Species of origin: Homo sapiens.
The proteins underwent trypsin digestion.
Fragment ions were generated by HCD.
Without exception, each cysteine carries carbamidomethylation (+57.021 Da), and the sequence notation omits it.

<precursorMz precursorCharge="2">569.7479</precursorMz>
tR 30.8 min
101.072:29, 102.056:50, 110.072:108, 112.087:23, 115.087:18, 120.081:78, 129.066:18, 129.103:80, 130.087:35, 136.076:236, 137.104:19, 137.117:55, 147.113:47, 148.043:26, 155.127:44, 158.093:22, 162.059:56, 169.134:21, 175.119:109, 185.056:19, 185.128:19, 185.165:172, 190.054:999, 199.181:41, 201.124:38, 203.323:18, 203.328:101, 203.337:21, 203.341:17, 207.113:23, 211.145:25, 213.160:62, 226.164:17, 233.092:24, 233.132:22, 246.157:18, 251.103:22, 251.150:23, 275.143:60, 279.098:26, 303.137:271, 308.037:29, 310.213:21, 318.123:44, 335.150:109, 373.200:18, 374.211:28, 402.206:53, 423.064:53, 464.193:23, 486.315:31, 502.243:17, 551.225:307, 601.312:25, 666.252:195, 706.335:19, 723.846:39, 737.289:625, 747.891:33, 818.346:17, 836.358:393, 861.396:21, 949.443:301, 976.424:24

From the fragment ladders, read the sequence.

Taking the precursor at m/z 569.7479 with its charge of 2+, we get a neutral mass of 1137.481 Da.

y ions in order from the C-terminus, measured from water plus a proton (19.018):
y1 175.119: +156.101 = R
y2 335.150: +160.031 = C(+57.02)
y3 464.193: +129.043 = E
y4 551.225: +87.032 = S
y5 666.252: +115.027 = D
y6 737.289: +71.037 = A
y7 836.358: +99.069 = V
y8 949.443: +113.085 = L/I
Step from the last y ion to MH+: 189.05 = M(+15.99) with the terminal +42.01

b ladder as read from the N-terminus, with a proton (1.007) as the base:
b1 190.054: +189.047 = M(+15.99) with the terminal +42.01
b2 303.137: +113.083 = L/I
b3 402.206: +99.069 = V

The sequence assigned to this spectrum is (ac)-M(ox)IVADSECR, and its computed mass is 1137.479 Da. Caveat: nothing in these steps tells L from I.

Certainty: 99%
Labelled peaks:
102.056	immonium E
112.087	immonium R-NH3
158.093	y1-NH3
162.059	a1
175.119	y1
185.165	int(IV-CO)
190.054	b1
213.160	int(IV)
275.143	a2
303.137	b2
318.123	y2-NH3
335.150	y2
374.211	a3
402.206	b3
464.193	y3
551.225	y4
666.252	y5
737.289	y6
818.346	y7-H2O
836.358	y7
949.443	y8